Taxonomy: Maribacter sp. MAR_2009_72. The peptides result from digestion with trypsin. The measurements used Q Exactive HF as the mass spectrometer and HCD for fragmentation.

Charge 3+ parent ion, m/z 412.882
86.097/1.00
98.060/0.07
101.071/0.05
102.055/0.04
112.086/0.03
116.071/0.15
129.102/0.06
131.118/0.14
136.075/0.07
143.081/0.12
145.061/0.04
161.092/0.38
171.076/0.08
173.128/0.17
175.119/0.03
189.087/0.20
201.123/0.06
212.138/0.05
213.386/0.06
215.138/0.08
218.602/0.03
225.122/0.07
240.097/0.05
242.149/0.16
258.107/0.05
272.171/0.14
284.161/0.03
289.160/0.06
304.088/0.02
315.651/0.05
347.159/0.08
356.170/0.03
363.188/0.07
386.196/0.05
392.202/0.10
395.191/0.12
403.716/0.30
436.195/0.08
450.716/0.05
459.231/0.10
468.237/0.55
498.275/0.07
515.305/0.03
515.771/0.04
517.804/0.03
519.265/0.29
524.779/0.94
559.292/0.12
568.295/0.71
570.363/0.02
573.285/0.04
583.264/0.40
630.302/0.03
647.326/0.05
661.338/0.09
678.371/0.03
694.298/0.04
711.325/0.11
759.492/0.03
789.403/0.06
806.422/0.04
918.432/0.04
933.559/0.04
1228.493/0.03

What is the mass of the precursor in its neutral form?
1235.624 Da, obtained as 3 × (m/z − 1.00728).

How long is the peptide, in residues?
It has 10 residues.

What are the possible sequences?
TSLEQYSRPR, almost certain

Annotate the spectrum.
86.097 immonium L/I | 101.071 immonium Q | 102.055 immonium E | 112.086 immonium R-NH3 | 136.075 immonium Y | 161.092 a(2) | 171.076 b(2)-H2O | 173.128 internal-SL-CO | 175.119 y(1) | 189.087 b(2) | 201.123 internal-SL | 240.097 internal-EQ-H2O | 258.107 internal-EQ | 272.171 y(2) | 284.161 b(3)-H2O | 403.716 y(6)++ | 459.231 y(7)-H2O++ | 468.237 y(7)++ | 498.275 y(4)-NH3 | 515.305 y(4) | 515.771 y(8)-H2O++ | 524.779 y(8)++ | 559.292 y(9)-H2O++ | 568.295 y(9)++ | 661.338 y(5)-NH3 | 678.371 y(5) | 789.403 y(6)-NH3 | 806.422 y(6) | 918.432 y(7)-NH3

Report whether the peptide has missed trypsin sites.
None were missed.